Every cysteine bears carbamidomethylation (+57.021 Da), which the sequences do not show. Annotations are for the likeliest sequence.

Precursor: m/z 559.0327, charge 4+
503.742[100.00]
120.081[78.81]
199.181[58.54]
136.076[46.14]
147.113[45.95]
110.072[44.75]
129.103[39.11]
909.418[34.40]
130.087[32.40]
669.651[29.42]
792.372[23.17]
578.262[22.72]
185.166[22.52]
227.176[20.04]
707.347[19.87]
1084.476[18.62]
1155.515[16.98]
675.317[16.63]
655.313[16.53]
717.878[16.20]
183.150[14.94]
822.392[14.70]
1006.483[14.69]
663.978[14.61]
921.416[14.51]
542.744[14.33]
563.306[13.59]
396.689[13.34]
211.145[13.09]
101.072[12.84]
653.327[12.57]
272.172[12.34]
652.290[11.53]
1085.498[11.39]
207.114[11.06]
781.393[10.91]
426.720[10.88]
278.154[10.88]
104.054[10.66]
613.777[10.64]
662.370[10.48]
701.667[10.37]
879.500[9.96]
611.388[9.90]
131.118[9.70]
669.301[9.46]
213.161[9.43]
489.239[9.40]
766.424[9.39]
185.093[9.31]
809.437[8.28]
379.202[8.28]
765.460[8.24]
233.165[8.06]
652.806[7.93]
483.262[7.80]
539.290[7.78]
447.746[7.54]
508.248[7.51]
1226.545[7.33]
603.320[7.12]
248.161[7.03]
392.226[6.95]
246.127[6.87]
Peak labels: 147.113 y1 | 278.154 y2 | 379.202 y3 | 508.248 y4 | 655.313 y5 | 792.372 y6 | 396.689 y6 2+ | 921.416 y7 | 1084.476 y8 | 542.744 y8 2+ | 1155.515 y9 | 578.262 y9 2+ | 1226.545 y10 | 613.777 y10 2+ | 669.651 y17 3+ | 707.347 y18 3+ | 227.176 b2 | 611.388 b5 | 765.460 b7 | 879.500 b8 | 129.103 y1-H2O | 130.087 y1-NH3 | 669.301 y11-NH3 2+ | 781.393 b14-NH3 2+ | 199.181 a2 | 101.072 immonium Q | 104.054 immonium M | 110.072 immonium H | 120.081 immonium F | 136.076 immonium Y
Candidate: ILLRN(+0.98)PGNQAAYEHFETMK
Posterior probability: 0.98
Formula: C99H153N27O30S | Theoretical neutral mass: 2232.0997 Da | Intensity explained: 58% | Species: Homo sapiens | Precursor neutral mass: 2232.102 Da

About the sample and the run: This sample is of Homo sapiens origin. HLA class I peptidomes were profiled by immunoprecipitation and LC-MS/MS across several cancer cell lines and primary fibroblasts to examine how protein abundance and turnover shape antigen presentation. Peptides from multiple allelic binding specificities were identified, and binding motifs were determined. Note that fragmentation was by HCD.